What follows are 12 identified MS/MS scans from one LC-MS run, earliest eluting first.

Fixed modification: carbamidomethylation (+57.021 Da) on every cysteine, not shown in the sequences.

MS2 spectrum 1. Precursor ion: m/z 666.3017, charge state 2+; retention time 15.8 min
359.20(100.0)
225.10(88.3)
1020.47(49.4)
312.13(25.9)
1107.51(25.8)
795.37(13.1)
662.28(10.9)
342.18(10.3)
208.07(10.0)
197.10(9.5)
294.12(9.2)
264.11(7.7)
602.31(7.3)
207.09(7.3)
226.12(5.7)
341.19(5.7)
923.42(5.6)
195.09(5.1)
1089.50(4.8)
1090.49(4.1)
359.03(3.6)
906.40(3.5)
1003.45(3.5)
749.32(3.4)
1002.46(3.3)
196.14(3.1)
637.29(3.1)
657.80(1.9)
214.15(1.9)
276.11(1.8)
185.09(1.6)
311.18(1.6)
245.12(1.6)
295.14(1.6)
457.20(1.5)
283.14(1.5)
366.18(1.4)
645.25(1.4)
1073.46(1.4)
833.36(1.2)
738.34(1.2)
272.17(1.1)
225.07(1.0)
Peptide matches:
- SHSPQGTYDPSR (0.99)
Theoretical neutral mass: 1330.5902 Da | Neutral mass: 1330.589 Da | Stretches of unproven order: S1-H2, Y8-D9, P10-R12
Marked peaks: 185.09 = int SP, 197.10 = a2+, 207.09 = b2-H2O+, 225.10 = b2+, 226.12 = int PQ, 245.12 = y2-NH3+, 283.14 = int PQG, 294.12 = b3-H2O+, 312.13 = b3+, 341.19 = y3-H2O+, 342.18 = y3-NH3+, 359.20 = y3+, 457.20 = y4-NH3+, 637.29 = y5+, 662.28 = int PQGTYD, 738.34 = y6+, 795.37 = y7+, 906.40 = y8-NH3+, 923.42 = y8+, 1002.46 = y9-H2O+, 1003.45 = y9-NH3+, 1020.47 = y9+, 1089.50 = y10-H2O+, 1090.49 = y10-NH3+, 1107.51 = y10+

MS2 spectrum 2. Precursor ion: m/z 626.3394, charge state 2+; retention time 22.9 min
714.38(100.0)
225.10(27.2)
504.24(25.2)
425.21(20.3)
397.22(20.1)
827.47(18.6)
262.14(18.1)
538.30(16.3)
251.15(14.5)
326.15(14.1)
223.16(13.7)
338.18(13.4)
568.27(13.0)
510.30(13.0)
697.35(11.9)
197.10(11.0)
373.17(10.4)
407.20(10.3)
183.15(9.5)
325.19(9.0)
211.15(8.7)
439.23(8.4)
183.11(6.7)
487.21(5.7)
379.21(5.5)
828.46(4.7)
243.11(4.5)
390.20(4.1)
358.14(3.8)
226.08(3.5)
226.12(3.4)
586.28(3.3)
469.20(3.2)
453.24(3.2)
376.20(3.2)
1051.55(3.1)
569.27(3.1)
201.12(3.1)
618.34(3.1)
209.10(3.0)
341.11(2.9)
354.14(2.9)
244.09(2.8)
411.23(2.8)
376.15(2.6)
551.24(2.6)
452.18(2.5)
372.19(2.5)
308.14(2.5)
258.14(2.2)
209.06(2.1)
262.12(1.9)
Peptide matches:
- VTSHLPINQDK (0.99)
Theoretical neutral mass: 1250.6619 Da | Neutral mass: 1250.664 Da | Stretches of unproven order: V1-T2, S3-H4, P6-I7, D10-K11
Marked peaks: 183.11 = b2-H2O+, 183.15 = int LP-CO, 197.10 = int SH-CO, 201.12 = b2+, 211.15 = int LP, 223.16 = int HL-CO, 225.10 = int SH, 243.11 = int NQ, 244.09 = int QD, 251.15 = int HL, 262.14 = y2+, 308.14 = int TSH-H2O, 325.19 = int PIN, 326.15 = int TSH, 338.18 = int SHL, 358.14 = int NQD, 372.19 = y3-H2O+, 373.17 = y3-NH3+, 390.20 = y3+, 397.22 = a4+, 407.20 = b4-H2O+, 425.21 = b4+, 439.23 = int TSHL, 453.24 = int PINQ, 487.21 = y4-NH3+, 504.24 = y4+, 510.30 = a5+, 538.30 = b5+, 568.27 = int PINQD, 697.35 = y6-NH3+, 714.38 = y6+, 827.47 = y7+, 1051.55 = y9+

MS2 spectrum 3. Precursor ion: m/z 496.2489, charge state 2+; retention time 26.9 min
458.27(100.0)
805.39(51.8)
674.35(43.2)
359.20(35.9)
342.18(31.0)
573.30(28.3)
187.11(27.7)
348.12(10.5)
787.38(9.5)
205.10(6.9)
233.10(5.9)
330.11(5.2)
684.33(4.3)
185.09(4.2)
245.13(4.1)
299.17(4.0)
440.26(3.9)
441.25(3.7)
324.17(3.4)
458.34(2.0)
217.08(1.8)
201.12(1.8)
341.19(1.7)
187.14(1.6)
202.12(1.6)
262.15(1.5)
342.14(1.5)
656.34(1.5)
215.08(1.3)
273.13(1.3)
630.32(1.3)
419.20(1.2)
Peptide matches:
- SVMTDVPSR (0.99)
Theoretical neutral mass: 990.4804 Da | Neutral mass: 990.483 Da | Stretches of unproven order: S1-V2, S8-R9
Marked peaks: 185.09 = int PS, 187.11 = b2+, 205.10 = int MT-CO, 215.08 = int MT-H2O, 217.08 = int TD, 233.10 = int MT, 245.13 = y2-NH3+, 262.15 = y2+, 330.11 = int MTD-H2O, 341.19 = y3-H2O+, 342.18 = y3-NH3+, 348.12 = int MTD, 359.20 = y3+, 419.20 = b4+, 440.26 = y4-H2O+, 441.25 = y4-NH3+, 458.27 = y4+, 573.30 = y5+, 656.34 = y6-H2O+, 674.35 = y6+, 787.38 = y7-H2O+, 805.39 = y7+

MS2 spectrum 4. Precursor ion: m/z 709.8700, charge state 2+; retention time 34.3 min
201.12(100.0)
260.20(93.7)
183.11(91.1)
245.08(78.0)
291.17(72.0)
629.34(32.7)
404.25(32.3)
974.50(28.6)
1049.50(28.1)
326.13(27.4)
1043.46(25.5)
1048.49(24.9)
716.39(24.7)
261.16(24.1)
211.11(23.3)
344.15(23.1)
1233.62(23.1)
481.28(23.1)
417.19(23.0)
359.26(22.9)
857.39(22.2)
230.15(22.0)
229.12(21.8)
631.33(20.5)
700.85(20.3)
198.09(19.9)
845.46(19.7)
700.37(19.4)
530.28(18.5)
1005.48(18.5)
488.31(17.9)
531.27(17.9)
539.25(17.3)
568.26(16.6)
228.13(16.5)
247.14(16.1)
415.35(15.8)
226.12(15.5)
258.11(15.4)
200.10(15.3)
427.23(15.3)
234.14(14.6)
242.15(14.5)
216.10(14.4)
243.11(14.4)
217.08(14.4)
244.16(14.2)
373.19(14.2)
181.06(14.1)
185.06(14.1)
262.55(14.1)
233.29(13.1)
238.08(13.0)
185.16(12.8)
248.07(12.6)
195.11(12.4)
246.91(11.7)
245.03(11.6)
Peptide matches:
- QSTKEEIDEVIK (0.99)
Theoretical neutral mass: 1417.7300 Da | Neutral mass: 1417.725 Da | Stretches of unproven order: Q1-S2, T3-K4, E6-D8, I11-K12
Marked peaks: 198.09 = b2-H2O+, 216.10 = b2+, 260.20 = y2+, 359.26 = y3+, 427.23 = b4-H2O+, 488.31 = y4+, 845.46 = y7+, 974.50 = y8+, 1043.46 = b9-NH3+
Probable co-eluting peptide: MREIVSCQAGQCGNQIGSK, charge 3, m/z 708.33; its peaks: 234.14 = y2+, 291.17 = y3+, 404.25 = y4+, 530.28 = b4+, 629.34 = b5+

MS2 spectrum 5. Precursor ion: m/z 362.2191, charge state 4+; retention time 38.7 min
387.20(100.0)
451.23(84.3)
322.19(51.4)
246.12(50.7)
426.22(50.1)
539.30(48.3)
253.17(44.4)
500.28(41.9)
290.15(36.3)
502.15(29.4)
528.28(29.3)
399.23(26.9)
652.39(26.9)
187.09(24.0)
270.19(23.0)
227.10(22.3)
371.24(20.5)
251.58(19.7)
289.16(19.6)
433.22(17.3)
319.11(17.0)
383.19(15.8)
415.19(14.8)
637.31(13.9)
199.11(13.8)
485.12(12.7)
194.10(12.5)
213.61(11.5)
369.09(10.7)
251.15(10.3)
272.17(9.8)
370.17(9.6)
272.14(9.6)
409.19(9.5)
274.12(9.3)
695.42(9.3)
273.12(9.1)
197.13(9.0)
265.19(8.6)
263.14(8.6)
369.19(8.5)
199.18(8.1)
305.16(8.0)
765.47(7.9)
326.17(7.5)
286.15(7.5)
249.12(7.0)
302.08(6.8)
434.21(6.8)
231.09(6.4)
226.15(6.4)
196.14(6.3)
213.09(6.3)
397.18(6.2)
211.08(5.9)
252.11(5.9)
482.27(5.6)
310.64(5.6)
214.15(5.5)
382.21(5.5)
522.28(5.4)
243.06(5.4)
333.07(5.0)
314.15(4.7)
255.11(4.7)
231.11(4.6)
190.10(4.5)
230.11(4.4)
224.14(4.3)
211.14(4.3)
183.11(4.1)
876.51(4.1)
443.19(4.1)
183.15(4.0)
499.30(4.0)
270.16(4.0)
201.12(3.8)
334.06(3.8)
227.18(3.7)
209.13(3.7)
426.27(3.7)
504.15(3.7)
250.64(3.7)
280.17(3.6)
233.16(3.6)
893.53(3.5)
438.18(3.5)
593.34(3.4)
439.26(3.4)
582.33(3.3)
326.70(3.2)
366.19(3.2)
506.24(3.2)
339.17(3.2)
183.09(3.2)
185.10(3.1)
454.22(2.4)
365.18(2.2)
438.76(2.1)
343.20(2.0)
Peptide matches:
- VKPEVQLLLHNR (0.99)
Theoretical neutral mass: 1444.8514 Da | Neutral mass: 1444.847 Da | Stretches of unproven order: V1-V5, N11-R12
Marked peaks: 211.14 = b2-NH3+, 213.61 = y3++, 270.16 = y4++, 272.14 = y2-NH3+, 289.16 = y2+, 326.70 = y5++, 409.19 = y3-NH3+, 426.22 = y3+, 438.76 = y7-NH3++, 522.28 = y4-NH3+, 539.30 = y4+, 652.39 = y5+, 765.47 = y6+, 876.51 = y7-NH3+, 893.53 = y7+

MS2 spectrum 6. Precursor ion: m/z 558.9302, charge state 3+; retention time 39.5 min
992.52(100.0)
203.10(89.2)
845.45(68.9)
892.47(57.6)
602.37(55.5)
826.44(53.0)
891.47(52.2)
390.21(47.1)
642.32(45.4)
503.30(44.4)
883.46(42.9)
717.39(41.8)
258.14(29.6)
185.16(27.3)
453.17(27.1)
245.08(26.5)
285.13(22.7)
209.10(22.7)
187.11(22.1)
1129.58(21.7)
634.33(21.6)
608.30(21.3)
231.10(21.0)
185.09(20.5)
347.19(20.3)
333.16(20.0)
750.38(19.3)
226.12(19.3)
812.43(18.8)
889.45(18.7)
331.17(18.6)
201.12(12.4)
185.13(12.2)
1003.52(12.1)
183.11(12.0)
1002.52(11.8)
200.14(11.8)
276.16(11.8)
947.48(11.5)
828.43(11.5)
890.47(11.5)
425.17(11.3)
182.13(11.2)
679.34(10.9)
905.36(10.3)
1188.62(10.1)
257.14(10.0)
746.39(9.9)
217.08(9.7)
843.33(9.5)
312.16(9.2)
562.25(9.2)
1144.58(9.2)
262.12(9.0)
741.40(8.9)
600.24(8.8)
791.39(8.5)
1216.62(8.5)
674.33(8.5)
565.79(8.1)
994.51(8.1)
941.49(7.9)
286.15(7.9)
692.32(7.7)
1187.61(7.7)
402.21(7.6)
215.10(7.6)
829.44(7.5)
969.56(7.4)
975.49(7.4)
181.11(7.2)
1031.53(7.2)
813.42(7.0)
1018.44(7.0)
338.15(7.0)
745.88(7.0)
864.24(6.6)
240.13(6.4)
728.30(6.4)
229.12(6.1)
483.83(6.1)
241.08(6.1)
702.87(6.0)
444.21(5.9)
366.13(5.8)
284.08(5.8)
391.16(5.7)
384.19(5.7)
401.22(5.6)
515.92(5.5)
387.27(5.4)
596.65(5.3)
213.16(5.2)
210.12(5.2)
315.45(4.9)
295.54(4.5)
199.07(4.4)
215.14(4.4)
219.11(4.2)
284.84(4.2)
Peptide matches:
- TEDEAHFQDVLSQR (0.99)
Theoretical neutral mass: 1673.7645 Da | Neutral mass: 1673.769 Da | Stretches of unproven order: T1-E2, D3-A5, S12-R14
Marked peaks: 203.10 = a2+, 231.10 = b2+, 286.15 = y2-NH3+, 338.15 = int EAH, 390.21 = y3+, 391.16 = int FQD, 453.17 = int DEAH, 503.30 = y4+, 602.37 = y5+, 717.39 = y6+, 828.43 = y7-NH3+, 845.45 = y7+, 975.49 = y8-NH3+, 992.52 = y8+, 1129.58 = y9+

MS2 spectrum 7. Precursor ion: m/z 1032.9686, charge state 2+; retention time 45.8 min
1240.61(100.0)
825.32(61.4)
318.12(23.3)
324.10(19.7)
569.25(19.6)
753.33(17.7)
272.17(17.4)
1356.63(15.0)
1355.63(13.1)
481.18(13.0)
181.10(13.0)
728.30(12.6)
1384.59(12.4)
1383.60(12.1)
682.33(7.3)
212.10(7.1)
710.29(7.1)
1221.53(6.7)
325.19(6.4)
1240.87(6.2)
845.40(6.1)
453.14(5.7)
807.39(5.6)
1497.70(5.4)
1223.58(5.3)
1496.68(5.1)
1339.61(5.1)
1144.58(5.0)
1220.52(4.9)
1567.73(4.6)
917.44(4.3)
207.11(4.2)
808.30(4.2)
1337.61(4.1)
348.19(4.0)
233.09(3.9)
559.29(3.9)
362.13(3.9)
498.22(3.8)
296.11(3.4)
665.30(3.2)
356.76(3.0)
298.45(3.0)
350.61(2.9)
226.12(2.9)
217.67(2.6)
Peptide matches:
- YCETRDPNLAYIAYCR (0.99)
Theoretical neutral mass: 2063.9193 Da | Neutral mass: 2063.923 Da | Stretches of unproven order: Y1-C2, T4-R5, P7-A10, Y14-R16
Marked peaks: 212.10 = int PN, 296.11 = a2+, 318.12 = y2-NH3+, 324.10 = b2+, 325.19 = int PNL, 348.19 = int LAY, 453.14 = b3+, 481.18 = y3-NH3+, 498.22 = y3+, 559.29 = int PNLAY, 569.25 = y4+, 665.30 = y5-NH3+, 682.33 = y5+, 710.29 = b5+, 825.32 = b6+, 845.40 = y6+, 1220.52 = b10+, 1221.53 = b10+ isotope, 1223.58 = y10-NH3+, 1240.61 = y10+, 1355.63 = y11+, 1356.63 = y11+ isotope, 1383.60 = b11+, 1496.68 = b12+, 1497.70 = b12+ isotope, 1567.73 = b13+

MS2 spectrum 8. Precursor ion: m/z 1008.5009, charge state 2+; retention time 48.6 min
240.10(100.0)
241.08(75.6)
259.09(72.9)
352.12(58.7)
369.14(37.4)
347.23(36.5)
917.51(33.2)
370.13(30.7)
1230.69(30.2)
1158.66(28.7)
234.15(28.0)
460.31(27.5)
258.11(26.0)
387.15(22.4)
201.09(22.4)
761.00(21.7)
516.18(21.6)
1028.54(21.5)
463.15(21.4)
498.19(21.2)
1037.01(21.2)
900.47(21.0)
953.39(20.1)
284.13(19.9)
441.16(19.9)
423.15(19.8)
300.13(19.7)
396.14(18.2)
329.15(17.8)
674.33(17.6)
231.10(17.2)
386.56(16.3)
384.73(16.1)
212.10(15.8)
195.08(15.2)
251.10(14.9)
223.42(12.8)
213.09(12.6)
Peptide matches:
- EQEEEAAALQSANNALLSK (0.90)
Theoretical neutral mass: 2014.9807 Da | Neutral mass: 2014.987 Da | Stretches of unproven order: E1-Q2, E4-A8, L9-Q10, S11-A15, S18-K19
Marked peaks: 201.09 = int EA, 231.10 = int EE-CO, 234.15 = y2+, 240.10 = b2-H2O+, 241.08 = b2-NH3+, 258.11 = b2+, 259.09 = int EE, 300.13 = int ANN, 347.23 = y3+, 369.14 = b3-H2O+, 370.13 = b3-NH3+, 387.15 = b3+, 460.31 = y4+, 498.19 = b4-H2O+, 917.51 = y9+, 1028.54 = y10-NH3+, 1158.66 = y11+

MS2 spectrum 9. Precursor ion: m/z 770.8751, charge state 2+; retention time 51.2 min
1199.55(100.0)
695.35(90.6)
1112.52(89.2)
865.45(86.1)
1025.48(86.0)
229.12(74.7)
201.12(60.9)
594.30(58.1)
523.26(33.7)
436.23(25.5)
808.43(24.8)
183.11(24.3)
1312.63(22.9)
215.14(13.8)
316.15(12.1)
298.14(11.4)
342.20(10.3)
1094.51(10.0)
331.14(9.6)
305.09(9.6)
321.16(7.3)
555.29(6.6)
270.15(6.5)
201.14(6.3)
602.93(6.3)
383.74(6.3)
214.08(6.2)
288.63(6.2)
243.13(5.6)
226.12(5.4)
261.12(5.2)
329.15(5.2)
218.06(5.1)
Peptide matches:
- LDLSSCGLTASGGFR (0.99)
Theoretical neutral mass: 1539.7351 Da | Neutral mass: 1539.736 Da | Stretches of unproven order: L1-D2, G12-R15
Marked peaks: 201.12 = a2+, 215.14 = int LT, 218.06 = int CG, 229.12 = b2+, 298.14 = int DLS-H2O, 305.09 = int SCG, 316.15 = int DLS, 331.14 = int CGL, 342.20 = b3+, 436.23 = y4+, 523.26 = y5+, 594.30 = y6+, 695.35 = y7+, 808.43 = y8+, 865.45 = y9+, 1025.48 = y10+, 1094.51 = y11-H2O+, 1112.52 = y11+, 1199.55 = y12+, 1312.63 = y13+

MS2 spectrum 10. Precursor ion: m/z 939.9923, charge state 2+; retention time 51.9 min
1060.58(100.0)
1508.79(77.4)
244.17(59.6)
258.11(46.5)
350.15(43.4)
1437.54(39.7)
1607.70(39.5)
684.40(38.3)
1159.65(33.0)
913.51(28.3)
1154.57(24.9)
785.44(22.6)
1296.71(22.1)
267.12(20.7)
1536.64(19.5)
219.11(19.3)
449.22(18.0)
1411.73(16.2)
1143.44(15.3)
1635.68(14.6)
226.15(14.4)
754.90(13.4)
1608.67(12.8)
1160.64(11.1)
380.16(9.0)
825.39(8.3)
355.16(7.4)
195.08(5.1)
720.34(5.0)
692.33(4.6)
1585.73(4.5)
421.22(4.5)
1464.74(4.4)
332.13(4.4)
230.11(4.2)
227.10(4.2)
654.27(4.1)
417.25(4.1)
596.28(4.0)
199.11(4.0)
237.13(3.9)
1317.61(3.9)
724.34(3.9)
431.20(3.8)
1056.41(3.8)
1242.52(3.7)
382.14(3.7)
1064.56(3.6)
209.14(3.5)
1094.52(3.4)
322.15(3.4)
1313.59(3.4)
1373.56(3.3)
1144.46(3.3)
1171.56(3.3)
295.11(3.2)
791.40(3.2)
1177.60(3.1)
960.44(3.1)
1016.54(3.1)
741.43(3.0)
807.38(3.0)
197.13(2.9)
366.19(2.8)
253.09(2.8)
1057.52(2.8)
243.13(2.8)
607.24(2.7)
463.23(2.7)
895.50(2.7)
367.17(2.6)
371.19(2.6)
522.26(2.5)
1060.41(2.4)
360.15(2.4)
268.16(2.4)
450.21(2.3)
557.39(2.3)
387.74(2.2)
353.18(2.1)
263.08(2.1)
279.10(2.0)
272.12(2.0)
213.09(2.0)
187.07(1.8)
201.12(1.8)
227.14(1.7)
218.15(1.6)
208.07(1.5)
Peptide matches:
- GAEIPDHVFQTPAVIER (0.99)
Theoretical neutral mass: 1877.9636 Da | Neutral mass: 1877.970 Da | Stretches of unproven order: G1-E3, P12-V14, I15-R17
Marked peaks: 199.11 = int TP, 209.14 = int HV-CO, 213.09 = int PD, 230.11 = a3+, 237.13 = int HV, 243.13 = int EI, 253.09 = int DH, 258.11 = b3+, 268.16 = int PAV, 350.15 = int PDH, 353.18 = b4-H2O+, 371.19 = b4+, 417.25 = y3+, 449.22 = int PDHV, 463.23 = int IPDH, 596.28 = int PDHVF, 684.40 = y6+, 692.33 = a7+, 720.34 = b7+, 724.34 = int PDHVFQ, 754.90 = y13++, 785.44 = y7+, 895.50 = y8-H2O+, 913.51 = y8+, 1060.58 = y9+, 1094.52 = b10+, 1159.65 = y10+, 1296.71 = y11+, 1411.73 = y12+, 1508.79 = y13+
Probable co-eluting peptide: YMSCCLMYRGDVVPK, charge 2, m/z 939.92; its peaks: 244.17 = y2+, 295.11 = b2+, 382.14 = b3+, 1064.56 = y9+, 1437.54 = b11+, 1635.68 = b13+

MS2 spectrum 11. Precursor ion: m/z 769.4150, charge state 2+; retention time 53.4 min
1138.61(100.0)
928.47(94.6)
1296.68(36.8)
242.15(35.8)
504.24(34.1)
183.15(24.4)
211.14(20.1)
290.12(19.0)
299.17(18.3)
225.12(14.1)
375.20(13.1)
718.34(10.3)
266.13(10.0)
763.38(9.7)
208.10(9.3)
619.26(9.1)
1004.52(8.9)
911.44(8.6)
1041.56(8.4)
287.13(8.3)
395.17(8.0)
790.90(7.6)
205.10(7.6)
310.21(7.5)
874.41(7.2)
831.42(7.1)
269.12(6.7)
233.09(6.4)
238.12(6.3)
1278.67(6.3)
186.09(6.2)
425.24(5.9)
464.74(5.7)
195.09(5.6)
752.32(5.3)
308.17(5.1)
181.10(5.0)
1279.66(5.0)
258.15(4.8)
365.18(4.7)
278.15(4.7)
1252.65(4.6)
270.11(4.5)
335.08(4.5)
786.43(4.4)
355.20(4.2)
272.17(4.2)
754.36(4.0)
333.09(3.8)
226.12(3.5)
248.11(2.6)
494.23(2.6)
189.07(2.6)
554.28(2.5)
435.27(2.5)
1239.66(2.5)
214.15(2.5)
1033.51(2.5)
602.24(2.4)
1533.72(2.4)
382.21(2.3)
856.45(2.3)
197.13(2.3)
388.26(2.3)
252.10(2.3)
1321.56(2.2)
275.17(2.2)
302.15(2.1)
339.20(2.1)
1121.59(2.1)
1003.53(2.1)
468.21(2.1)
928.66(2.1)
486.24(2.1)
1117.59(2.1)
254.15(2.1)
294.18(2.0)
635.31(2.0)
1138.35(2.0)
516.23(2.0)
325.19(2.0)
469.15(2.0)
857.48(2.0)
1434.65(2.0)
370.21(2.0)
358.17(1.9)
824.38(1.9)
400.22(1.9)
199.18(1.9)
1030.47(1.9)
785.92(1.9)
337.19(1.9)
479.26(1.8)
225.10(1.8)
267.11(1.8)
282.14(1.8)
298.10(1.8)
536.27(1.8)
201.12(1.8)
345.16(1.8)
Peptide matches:
- LQGTPIPLVDEAER (0.99)
Theoretical neutral mass: 1536.8148 Da | Neutral mass: 1536.815 Da | Stretches of unproven order: L1-Q2, A12-R14
Marked peaks: 183.15 = int PI-CO, 186.09 = int QG, 211.14 = int PI, 214.15 = a2+, 225.12 = b2-NH3+, 242.15 = b2+, 282.14 = b3-NH3+, 287.13 = y2-NH3+, 299.17 = b3+, 310.21 = int PLV, 358.17 = y3-NH3+, 375.20 = y3+, 382.21 = b4-H2O+, 400.22 = b4+, 425.24 = int PLVD, 464.74 = y8++, 479.26 = b5-H2O+, 504.24 = y4+, 554.28 = int PLVDE, 602.24 = y5-NH3+, 619.26 = y5+, 718.34 = y6+, 831.42 = y7+, 911.44 = y8-NH3+, 928.47 = y8+, 1041.56 = y9+, 1121.59 = y10-NH3+, 1138.61 = y10+, 1239.66 = y11+, 1278.67 = y12-H2O+, 1279.66 = y12-NH3+, 1296.68 = y12+

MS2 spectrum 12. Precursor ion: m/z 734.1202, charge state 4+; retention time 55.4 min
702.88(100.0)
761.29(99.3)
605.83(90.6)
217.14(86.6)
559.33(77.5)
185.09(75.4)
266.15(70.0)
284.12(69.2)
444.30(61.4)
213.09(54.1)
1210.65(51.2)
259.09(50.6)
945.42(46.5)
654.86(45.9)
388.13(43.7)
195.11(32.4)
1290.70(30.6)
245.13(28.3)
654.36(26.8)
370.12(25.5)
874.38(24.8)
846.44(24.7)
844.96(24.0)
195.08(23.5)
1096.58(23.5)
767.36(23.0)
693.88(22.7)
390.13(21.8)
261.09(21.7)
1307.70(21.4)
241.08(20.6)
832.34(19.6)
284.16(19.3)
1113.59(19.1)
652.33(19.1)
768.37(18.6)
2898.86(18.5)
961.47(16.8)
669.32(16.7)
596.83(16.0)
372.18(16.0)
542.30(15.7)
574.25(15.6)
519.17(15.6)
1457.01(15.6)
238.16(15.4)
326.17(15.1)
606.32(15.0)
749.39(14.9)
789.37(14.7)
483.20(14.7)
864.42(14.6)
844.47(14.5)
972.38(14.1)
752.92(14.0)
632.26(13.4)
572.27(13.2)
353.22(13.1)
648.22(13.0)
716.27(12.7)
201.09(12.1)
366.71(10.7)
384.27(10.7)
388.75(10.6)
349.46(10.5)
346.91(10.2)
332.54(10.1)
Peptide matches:
- IMEEEELAETAPSVPPPPQTIDDLRR (0.90)
Theoretical neutral mass: 2932.4488 Da | Neutral mass: 2932.452 Da | Stretches of unproven order: I1-M2, E9-A11, P12-V14, P18-D22, L24-R26
Marked peaks: 185.09 = int PS, 195.11 = int PP, 201.09 = int AE, 217.14 = a2+, 241.08 = int EE-H2O, 245.13 = b2+, 259.09 = int EE, 261.09 = int ME, 370.12 = int EEE-H2O, 372.18 = int EEL, 388.13 = int EEE, 390.13 = int MEE, 444.30 = y3+, 519.17 = int MEEE, 542.30 = y4-NH3+, 559.33 = y4+, 596.83 = y10-H2O++, 605.83 = y10++, 632.26 = b5+, 652.33 = int PPQTID, 654.36 = y11++, 693.88 = y12-H2O++, 702.88 = y12++, 761.29 = b6+, 844.47 = y15++, 844.96 = y15++ isotope, 874.38 = b7+, 945.42 = b8+, 1096.58 = y9-NH3+, 1113.59 = y9+, 1210.65 = y10+, 1307.70 = y11+

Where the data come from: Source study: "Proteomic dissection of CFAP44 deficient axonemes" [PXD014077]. Species sampled: Leishmania mexicana MHOM/GT/2001/U1103. The study asks how loss of the axonemal protein CFAP44 changes the protein composition of the Leishmania mexicana flagellar axoneme. Flagellar skeletons were purified from CFAP44 knockout promastigotes and the parental Cas9 T7 line and compared by label-free quantitative proteomics. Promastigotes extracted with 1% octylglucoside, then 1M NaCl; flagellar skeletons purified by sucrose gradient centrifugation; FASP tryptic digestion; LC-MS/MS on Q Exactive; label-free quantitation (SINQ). Sample conditions: strain: MHOM/GT/2001/U1103 Cas9 T7; material: flagellar skeletons (axonemes) of promastigotes; genotype: parental (Cas9 T7); extract: detergent- and salt-insoluble flagellar skeleton fraction. Proteins were subjected to digestion with trypsin. The measurements used Q Exactive as the mass spectrometer and HCD for fragmentation.